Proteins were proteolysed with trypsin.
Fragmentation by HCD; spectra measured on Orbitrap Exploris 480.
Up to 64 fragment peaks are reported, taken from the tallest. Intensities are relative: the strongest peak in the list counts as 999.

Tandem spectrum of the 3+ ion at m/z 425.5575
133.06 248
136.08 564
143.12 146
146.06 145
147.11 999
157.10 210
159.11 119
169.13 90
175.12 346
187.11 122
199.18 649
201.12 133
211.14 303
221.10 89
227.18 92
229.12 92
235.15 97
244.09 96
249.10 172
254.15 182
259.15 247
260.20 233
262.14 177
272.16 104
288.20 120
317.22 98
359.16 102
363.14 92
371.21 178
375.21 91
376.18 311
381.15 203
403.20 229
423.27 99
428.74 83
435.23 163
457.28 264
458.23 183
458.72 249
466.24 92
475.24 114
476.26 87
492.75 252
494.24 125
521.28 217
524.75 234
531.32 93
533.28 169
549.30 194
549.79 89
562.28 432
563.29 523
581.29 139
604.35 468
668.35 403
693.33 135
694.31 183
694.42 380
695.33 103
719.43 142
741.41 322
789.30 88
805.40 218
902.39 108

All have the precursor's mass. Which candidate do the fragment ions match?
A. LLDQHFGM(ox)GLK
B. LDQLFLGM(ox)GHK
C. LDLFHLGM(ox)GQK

A, sequence LLDQHFGM(ox)GLK.

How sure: near certain
Fragment annotation: [(147.11, "y1"), (199.18, "a2"), (604.35, "y6-64"), (668.35, "y6"), (741.41, "y7-64"), (457.28, "y5-64"), (492.75, "y9-64^2"), (458.72, "y8-17^2"), (524.75, "y9^2"), (260.20, "y2"), (403.20, "y7^2"), (805.40, "y7"), (521.28, "y5"), (381.15, "internal DQH"), (371.21, "y7-64^2"), (581.29, "y10^2"), (494.24, "internal LDQH"), (159.11, "y3^2"), (317.22, "y3"), (227.18, "b2")]